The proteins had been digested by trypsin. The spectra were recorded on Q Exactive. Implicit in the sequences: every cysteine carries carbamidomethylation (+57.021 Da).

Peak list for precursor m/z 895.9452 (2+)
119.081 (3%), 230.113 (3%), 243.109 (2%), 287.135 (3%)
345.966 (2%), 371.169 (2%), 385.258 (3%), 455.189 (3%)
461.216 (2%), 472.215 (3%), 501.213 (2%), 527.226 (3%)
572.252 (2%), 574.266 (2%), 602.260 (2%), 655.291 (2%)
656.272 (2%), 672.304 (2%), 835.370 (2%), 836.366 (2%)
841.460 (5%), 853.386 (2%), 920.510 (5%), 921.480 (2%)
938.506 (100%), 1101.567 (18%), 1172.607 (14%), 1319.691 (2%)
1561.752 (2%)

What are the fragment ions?
385.258 = y3; 841.460 = y8; 938.506 = y9; 1101.567 = y10; 1172.607 = y11; 230.113 = b2; 287.135 = b3; 472.215 = b5; 853.386 = b8; 921.480 = y9-NH3; 455.189 = b5-NH3; 602.260 = b6-NH3; 672.304 = b7-H2O; 835.370 = b8-H2O; 836.366 = b8-NH3; 243.109 = internal-GAN; 371.169 = internal-QGAN

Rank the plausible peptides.
TQGANFAYPPGSSQPIR (very high, 99%)